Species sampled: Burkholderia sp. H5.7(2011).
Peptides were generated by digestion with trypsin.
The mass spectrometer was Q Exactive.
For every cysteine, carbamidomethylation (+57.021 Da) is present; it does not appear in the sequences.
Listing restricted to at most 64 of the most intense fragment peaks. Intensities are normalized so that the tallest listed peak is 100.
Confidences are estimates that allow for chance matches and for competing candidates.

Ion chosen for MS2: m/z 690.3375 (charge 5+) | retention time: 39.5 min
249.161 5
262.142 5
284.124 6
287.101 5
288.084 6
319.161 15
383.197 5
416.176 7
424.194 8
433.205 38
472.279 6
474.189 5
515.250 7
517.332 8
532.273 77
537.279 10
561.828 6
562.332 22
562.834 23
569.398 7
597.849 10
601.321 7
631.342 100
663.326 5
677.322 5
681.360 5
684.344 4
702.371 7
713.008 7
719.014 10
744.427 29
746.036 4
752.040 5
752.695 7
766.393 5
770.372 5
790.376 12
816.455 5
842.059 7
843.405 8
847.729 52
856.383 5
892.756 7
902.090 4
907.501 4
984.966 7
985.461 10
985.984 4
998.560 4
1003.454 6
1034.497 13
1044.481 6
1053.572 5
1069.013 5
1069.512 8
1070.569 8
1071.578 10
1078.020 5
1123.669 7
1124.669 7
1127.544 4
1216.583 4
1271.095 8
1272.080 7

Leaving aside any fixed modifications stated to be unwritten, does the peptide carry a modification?
Modifications to report: none.

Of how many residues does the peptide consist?
32 residues long.

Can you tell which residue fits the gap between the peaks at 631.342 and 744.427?
The two peaks differ by 113.085; this matches leucine or isoleucine (L/I), residue mass 113.084.

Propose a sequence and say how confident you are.
TNAHLTQYDTAHGKFPGEVSVDGDYLVVNGDK
Confidence: firm, 99%
Other candidates: -

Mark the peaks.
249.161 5 unassigned
262.142 5 y2
284.124 6 int. PGE
287.101 5 int. NGD
288.084 6 int. DGD
319.161 15 y3
383.197 5 int. PGEV
416.176 7 y4-NH3
424.194 8 b4
433.205 38 y4
472.279 6 unassigned
474.189 5 unassigned
515.250 7 y5-NH3
517.332 8 unassigned
532.273 77 y5
537.279 10 b5
561.828 6 unassigned
562.332 22 unassigned
562.834 23 unassigned
569.398 7 unassigned
597.849 10 unassigned
601.321 7 unassigned
631.342 100 y6
663.326 5 unassigned
677.322 5 b12^2+
681.360 5 unassigned
684.344 4 unassigned
702.371 7 unassigned
713.008 7 unassigned
719.014 10 b20^3+
744.427 29 y7
746.036 4 unassigned
752.040 5 b21^3+
752.695 7 unassigned
766.393 5 b7
770.372 5 unassigned
790.376 12 b22^3+
816.455 5 unassigned
842.059 7 unassigned
843.405 8 b15^2+
847.729 52 b24^3+
856.383 5 unassigned
892.756 7 unassigned
902.090 4 b25^3+
907.501 4 y8
984.966 7 b18^2+
985.461 10 b18^2+ 13C
985.984 4 unassigned
998.560 4 unassigned
1003.454 6 unassigned
1034.497 13 b19^2+
1044.481 6 b9
1053.572 5 unassigned
1069.013 5 b20-H2O^2+
1069.512 8 b20-NH3^2+
1070.569 8 unassigned
1071.578 10 unassigned
1078.020 5 b20^2+
1123.669 7 unassigned
1124.669 7 unassigned
1127.544 4 b21^2+
1216.583 4 b11
1271.095 8 b24^2+
1272.080 7 unassigned

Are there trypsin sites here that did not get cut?
Missed cleavages: 1; C-terminal to K14.

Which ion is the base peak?
The identity of the m/z 631.342 peak is y6: the last 6 residues (VVNGDK), charge 1+.